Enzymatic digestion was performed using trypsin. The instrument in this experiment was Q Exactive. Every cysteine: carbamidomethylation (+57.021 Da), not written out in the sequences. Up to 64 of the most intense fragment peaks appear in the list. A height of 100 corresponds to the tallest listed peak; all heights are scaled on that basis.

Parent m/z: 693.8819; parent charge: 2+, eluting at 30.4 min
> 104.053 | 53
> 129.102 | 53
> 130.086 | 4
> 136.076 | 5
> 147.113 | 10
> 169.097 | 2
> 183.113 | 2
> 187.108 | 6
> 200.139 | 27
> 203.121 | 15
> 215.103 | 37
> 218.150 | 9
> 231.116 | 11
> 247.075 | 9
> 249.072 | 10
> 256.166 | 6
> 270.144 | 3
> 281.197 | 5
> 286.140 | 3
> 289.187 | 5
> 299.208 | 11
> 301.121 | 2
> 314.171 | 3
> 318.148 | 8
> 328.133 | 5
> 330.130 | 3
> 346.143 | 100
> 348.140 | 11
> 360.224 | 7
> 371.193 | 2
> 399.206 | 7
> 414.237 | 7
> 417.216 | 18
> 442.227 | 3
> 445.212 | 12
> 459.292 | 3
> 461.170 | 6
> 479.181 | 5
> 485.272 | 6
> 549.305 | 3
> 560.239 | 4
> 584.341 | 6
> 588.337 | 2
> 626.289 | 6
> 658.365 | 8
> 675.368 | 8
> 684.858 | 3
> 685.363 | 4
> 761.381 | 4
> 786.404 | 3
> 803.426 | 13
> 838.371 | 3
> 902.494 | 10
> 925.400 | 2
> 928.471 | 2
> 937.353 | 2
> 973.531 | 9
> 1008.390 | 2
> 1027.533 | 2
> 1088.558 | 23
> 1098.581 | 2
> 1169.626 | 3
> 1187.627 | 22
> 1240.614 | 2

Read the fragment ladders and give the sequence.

With m/z 693.8819 and charge 2+, the precursor has a neutral mass of 1385.749 Da.

y-ion series, C-terminus onward, starting at 19.018 (water plus a proton):
y1 147.113: +128.095 = K
y2 218.150: +71.037 = A
y3 289.187: +71.037 = A
y4 360.224: +71.037 = A
y5 459.292: +99.068 = V
y6 588.337: +129.045 = E
y7 675.368: +87.031 = S
y8 803.426: +128.058 = Q
y9 902.494: +99.068 = V
y10 973.531: +71.037 = A
y11 1088.558: +115.027 = D
y12 1187.627: +99.069 = V
Whole peptide (MH+) minus the last y ion: 199.13 = maybe A + K; order not shown

Beginning at a proton (1.007), read the b ions from the N-terminus:
b2 200.139: +199.132 = maybe A + K; order not shown
b3 299.208: +99.069 = V
b4 414.237: +115.029 = D
b5 485.272: +71.035 = A
b6 584.341: +99.069 = V
b 928.471: +344.130 = a gap of unknown composition
b 1027.533: +99.062 = V
b 1098.581: +71.048 = A
b 1169.626: +71.045 = A
(MH+ - H2O) less the final b ion: 199.12 = maybe A + K; order not shown

The steps fix [199.132 Da]VDAVQSEVAAAK, where a mass stands for residues that they leave open.

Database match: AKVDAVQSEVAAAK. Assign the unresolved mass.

199.132 = AK (calculated 199.132)
Whole peptide: calculated 1385.751 Da, measured 1385.749.

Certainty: 0.99
Fragment ions:
147.11	y1+
218.15	y2+
289.19	y3+
360.22	y4+
459.29	y5+
588.34	y6+
675.37	y7+
803.43	y8+
902.49	y9+
973.53	y10+
1088.56	y11+
1187.63	y12+
658.37	y13++
200.14	b2+
299.21	b3+
414.24	b4+
485.27	b5+
584.34	b6+
928.47	b9+
1027.53	b10+
1098.58	b11+
1169.63	b12+
129.10	y1-H2O+
130.09	y1-NH3+
786.40	y8-NH3+
183.11	b2-NH3+
281.20	b3-H2O+
685.36	parent-NH3++
286.14	internal-VDA
371.19	internal-EVAA